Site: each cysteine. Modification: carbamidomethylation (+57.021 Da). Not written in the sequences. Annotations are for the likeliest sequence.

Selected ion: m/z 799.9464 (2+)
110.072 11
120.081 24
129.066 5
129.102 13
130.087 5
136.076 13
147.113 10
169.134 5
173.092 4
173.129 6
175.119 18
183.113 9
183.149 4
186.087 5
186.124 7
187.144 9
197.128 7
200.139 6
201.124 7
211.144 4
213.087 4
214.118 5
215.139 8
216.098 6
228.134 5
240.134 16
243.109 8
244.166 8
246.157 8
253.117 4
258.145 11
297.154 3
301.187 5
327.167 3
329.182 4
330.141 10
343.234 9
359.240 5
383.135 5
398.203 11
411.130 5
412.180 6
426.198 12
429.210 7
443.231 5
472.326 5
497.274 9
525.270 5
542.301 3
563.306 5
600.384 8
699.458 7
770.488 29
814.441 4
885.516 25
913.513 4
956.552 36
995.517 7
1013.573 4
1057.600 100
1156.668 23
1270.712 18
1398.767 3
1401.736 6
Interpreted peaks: y1 +R 175.119; y2 +A 246.157; y3 +I 359.240; y4 +L 472.326; y5 +Q 600.384; y6 +V 699.458; y7 +A 770.488; y8 +D 885.516; y9 +A 956.552; y10 +T 1057.600; y11 +V 1156.668; y12 +N 1270.712; y14 +GA 1398.767; b2 +LS 201.124; b3 +G 258.145; b4 +A 329.182; b2-H2O 183.113; b3-H2O 240.134; b5-NH3 426.198; b6-NH3 525.270; a2 173.129; a4 301.187; internal GA 129.066; internal TA 173.092; internal AN 186.087; internal NV-CO 186.124; internal VQ-CO 200.139; internal NV 214.118; internal SGA 216.098; internal VQ 228.134; internal GAN 243.109; internal SGAN 330.141
ID: LSGANVTADAVQLIAR (0.99)
PTMs: none
Chemical formula: C68H119N21O23
Intensity explained: 65%

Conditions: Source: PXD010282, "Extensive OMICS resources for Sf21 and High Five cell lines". Species listed for the study: Spodoptera frugiperda and Trichoplusia ni. The sample: strain: Sf21; material: cells; extract: tryptic peptides, high pH reversed-phase prefractionated; method: MaxQuant Andromeda peak list, HCD FTMS. Enzymatic digestion was performed using trypsin. The peak lists were processed by MaxQuant, which moves fragments of known charge to their 1+ m/z.